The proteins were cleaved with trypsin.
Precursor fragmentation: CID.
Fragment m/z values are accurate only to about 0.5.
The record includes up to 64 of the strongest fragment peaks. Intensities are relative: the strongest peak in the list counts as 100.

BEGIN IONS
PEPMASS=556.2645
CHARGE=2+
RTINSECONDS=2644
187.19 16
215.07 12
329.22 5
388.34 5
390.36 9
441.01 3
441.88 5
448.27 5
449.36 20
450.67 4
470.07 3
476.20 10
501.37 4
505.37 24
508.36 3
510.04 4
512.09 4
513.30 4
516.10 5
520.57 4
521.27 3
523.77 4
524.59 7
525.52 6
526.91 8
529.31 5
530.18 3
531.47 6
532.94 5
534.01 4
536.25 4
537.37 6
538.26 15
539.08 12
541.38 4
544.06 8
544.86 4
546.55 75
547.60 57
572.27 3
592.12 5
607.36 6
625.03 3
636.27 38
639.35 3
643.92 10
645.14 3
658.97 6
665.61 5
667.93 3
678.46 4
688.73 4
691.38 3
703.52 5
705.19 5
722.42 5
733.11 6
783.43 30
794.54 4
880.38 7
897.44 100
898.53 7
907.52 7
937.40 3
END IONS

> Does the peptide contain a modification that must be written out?
No modification to report.

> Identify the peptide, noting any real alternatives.
TLNFMDSQR (confidence 99%)

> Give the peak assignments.
187.19 → a2
215.07 → b2
329.22 → b3
390.36 → y3
449.36 → y7++
476.20 → b4
505.37 → y4
607.36 → b5
636.27 → y5
722.42 → b6
783.43 → y6
880.38 → y7-NH3
897.44 → y7
898.53 → y7 13C
937.40 → b8

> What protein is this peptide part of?
Fibrillin-2 (A0A8W8N519), residues 1593 to 1601.

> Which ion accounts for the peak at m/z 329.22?
The peak at m/z 329.22 is the ion b3, which here means the first 3 residues (TLN), charge 1+.

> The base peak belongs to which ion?
At m/z 897.44: y7, corresponding to the last 7 residues (NFMDSQR), charge 1+.